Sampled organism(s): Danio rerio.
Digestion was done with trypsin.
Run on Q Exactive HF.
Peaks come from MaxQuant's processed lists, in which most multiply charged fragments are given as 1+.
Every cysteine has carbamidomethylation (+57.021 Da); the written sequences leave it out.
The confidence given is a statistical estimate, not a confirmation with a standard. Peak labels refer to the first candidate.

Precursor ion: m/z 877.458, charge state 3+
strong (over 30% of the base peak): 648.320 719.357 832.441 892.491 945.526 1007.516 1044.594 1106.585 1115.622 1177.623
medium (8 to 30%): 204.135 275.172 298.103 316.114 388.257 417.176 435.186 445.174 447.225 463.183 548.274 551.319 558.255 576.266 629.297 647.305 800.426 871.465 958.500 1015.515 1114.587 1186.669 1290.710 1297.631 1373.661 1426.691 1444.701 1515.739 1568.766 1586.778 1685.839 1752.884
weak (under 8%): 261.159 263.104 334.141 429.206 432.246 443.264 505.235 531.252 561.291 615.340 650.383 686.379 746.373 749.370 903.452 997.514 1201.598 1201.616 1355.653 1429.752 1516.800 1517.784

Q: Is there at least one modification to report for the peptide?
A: Modifications to report: none.

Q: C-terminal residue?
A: It is lysine (K).

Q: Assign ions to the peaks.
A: 298.103 internal-EDA-18; 316.114 internal-EDA; 432.246 y4; 443.264 b5; 561.291 y5; 615.340 b7; 648.320 y6; 686.379 b8; 719.357 y7; 749.370 b18-18^2; 800.426 b9; 832.441 y8; 871.465 b10; 945.526 y9; 958.500 b11; 997.514 b12-18; 1015.515 b12; 1044.594 y10; 1114.587 b13; 1115.622 y11; 1186.669 y12; 1201.616 b14; 1355.653 b16-18; 1373.661 b16; 1426.691 b17-18; 1429.752 y15; 1444.701 b17; 1515.739 b18; 1568.766 b19-18; 1586.778 b19; 1685.839 b20

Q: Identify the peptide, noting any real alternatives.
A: KGGTVTAANASGVSDGAAAVIIASEDAVK [almost certain, 99%]

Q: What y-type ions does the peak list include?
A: y4, y5, y6, y7, y8, y9, y10, y11, y12 and y15.

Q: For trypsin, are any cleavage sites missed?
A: The count is 1, after K1.

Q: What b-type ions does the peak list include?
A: b5, b7, b8, b9, b10, b11, b12, b13, b14, b16, b17, b18, b19 and b20.

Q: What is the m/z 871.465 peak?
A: The annotation at m/z 871.465 is b10, which stands for the first 10 residues (KGGTVTAANA), charge 1+.